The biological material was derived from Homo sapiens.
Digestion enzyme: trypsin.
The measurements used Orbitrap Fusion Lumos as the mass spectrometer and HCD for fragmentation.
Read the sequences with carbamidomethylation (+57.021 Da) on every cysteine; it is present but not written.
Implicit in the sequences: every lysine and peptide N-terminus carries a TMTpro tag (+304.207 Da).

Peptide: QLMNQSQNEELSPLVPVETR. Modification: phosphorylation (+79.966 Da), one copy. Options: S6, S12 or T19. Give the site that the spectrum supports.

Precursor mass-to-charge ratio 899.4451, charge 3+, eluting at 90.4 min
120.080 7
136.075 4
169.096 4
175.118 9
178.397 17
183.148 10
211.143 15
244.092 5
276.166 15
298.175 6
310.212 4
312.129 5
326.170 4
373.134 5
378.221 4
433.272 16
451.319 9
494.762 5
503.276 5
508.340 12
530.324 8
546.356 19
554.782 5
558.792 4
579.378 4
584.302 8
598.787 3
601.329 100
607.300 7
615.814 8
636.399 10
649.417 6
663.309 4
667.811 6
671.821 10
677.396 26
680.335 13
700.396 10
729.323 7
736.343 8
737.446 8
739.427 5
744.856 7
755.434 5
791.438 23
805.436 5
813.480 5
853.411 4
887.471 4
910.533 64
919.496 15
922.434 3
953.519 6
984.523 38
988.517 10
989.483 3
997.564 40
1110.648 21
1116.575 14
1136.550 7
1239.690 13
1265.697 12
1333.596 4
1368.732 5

S6 fits y9 at 997.564, y10 at 1110.648 and y11 at 1239.690; the alternative, S12, fails to. S6 fits y5 at 601.329, y8 at 910.533 and y9 at 997.564; the alternative, T19, fails to. The modification is placed on S6, which gives QLMNQS(+79.97)QNEELSPLVPVETR.

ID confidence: 99%
Annotation:
mz,ion
175.118,y1
183.148,PL-CO internal
211.143,PL internal
244.092,NE internal
276.166,y2
298.175,LSP internal
310.212,PLV internal
326.170,PVE internal
373.134,NEE internal
433.272,b1
546.356,b2
584.302,y5-NH3
601.329,y5
677.396,b3
700.396,y6
791.438,b4
813.480,y7
910.533,y8
919.496,b5
988.517,b6-H3PO4
997.564,y9
1110.648,y10
1116.575,b7-H3PO4
1239.690,y11
1368.732,y12